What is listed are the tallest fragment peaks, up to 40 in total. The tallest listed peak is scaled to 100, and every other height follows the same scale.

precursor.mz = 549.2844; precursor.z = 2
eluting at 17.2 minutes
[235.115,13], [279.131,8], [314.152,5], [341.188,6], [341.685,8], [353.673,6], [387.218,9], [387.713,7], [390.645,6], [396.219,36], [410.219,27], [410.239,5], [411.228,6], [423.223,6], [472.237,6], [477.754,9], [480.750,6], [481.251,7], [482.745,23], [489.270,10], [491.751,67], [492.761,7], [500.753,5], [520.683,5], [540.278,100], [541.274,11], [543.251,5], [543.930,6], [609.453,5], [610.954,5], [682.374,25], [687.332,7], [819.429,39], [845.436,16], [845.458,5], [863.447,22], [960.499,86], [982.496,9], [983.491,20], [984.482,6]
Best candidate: HPSRMPIYP
Conf.: almost certain, 99%
Mods: none
Elemental formula: C50H76N14O12S
Error: +5.0 ppm
Observed mass: 1096.554 Da
Order not shown by the fragments: S3-M5
Peaks accounted for:
m/z 540.278: prec-H2O++
m/z 960.499: y8
m/z 491.751: b8++
m/z 819.429: b7
m/z 410.219: b7++
m/z 682.374: internal-PSRMPI
m/z 482.745: b8-H2O++
m/z 863.447: y7
m/z 845.436: y7-H2O
m/z 235.115: b2
m/z 489.270: y4
m/z 982.496: b8
m/z 279.131: y2
m/z 481.251: y8++ isotope
m/z 423.223: y7-H2O++
m/z 353.673: b6++
m/z 472.237: y8-NH3++
m/z 480.750: y8++

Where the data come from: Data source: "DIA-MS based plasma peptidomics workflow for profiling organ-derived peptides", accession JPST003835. The biological material was derived from Mus musculus. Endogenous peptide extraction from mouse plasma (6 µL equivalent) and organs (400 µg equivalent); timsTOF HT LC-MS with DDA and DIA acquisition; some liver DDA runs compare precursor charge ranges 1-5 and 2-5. Experimental condition: material: pancreas; extract: endogenous peptide extract. Protease: none. The measurements were made on timsTOF HT.